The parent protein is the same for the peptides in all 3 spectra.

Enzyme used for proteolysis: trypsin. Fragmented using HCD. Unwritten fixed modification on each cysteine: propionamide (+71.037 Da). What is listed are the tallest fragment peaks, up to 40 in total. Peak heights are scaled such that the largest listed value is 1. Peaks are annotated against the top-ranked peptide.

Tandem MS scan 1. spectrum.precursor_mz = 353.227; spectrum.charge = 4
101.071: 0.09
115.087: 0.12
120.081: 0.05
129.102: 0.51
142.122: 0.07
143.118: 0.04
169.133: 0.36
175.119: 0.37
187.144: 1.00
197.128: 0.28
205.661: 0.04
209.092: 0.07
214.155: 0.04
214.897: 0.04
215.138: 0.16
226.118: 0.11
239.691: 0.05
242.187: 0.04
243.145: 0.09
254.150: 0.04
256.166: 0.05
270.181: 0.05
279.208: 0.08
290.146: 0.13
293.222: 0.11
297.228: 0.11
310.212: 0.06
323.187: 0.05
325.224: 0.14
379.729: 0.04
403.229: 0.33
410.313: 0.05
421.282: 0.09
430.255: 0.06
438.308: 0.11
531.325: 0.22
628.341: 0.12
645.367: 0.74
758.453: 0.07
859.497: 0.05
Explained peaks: 175.119 is y1 | 290.146 is y2 | 403.229 is y3 | 531.325 is y4 | 645.367 is y5 | 323.187 is y5++ | 758.453 is y6 | 379.729 is y6++ | 859.497 is y7 | 430.255 is y7++ | 242.187 is b2 | 438.308 is b4 | 628.341 is y5-NH3 | 421.282 is b4-NH3 | 410.313 is a4 | 310.212 is int PVI | 325.224 is int KPV
Possible sequences:
#1 IKPVITINKLDR	almost certain, 99%

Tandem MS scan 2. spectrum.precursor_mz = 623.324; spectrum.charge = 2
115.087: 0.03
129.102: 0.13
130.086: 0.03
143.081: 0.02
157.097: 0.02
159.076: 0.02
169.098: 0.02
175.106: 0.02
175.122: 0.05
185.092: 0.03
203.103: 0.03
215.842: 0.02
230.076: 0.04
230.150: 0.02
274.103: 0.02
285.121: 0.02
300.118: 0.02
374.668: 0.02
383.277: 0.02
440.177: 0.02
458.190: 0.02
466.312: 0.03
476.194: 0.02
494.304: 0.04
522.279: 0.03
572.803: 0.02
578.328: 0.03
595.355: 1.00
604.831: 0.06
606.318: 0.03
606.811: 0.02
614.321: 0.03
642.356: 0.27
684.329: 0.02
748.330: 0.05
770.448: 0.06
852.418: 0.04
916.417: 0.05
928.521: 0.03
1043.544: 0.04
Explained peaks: 175.122 is y1 | 642.356 is y6 | 770.448 is y7 | 928.521 is y9 | 1043.544 is y10 | 522.279 is y10++ | 572.803 is y11++ | 203.103 is b2 | 476.194 is b5 | 185.092 is b2-H2O | 300.118 is b3-H2O | 458.190 is b5-H2O | 684.329 is b7-NH3 | 175.106 is a2 | 614.321 is prec-H2O++ | 274.103 is int TDG
Possible sequences:
#1 TTDGTKPAGLER	almost certain, 99%

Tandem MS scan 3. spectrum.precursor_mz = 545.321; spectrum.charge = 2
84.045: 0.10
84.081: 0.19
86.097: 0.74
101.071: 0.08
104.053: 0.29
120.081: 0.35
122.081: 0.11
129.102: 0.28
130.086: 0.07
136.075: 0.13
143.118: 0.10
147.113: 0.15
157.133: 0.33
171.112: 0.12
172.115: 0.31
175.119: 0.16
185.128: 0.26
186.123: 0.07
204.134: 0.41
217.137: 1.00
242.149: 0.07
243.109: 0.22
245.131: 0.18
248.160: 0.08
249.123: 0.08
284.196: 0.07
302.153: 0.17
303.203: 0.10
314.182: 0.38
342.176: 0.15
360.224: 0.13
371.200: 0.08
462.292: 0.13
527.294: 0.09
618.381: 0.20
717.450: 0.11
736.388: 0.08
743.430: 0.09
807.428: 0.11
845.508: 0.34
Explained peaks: 147.113 is y1 | 248.160 is y2 | 462.292 is y4 | 618.381 is y6 | 717.450 is y7 | 845.508 is y9 | 245.131 is b2 | 302.153 is b3 | 129.102 is y1-H2O | 130.086 is y1-NH3 | 217.137 is a2 | 143.118 is int LG-CO | 171.112 is int LG | 242.149 is int LGA | 84.081 is immonium K-NH3 | 86.097 is immonium L/I | 104.053 is immonium M
Possible sequences:
#1 MLGAVGVTLTK	almost certain, 99%

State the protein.
Tr-type G domain-containing protein (PANT1444_LOCUS1157, A0A7S0E0A0, Phaeocystis antarctica).

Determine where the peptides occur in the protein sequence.
IKPVITINKLDR (149-160), TTDGTKPAGLER (258-269), MLGAVGVTLTK (297-307).

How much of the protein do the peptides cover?
35 of 849 amino acid residues (4%).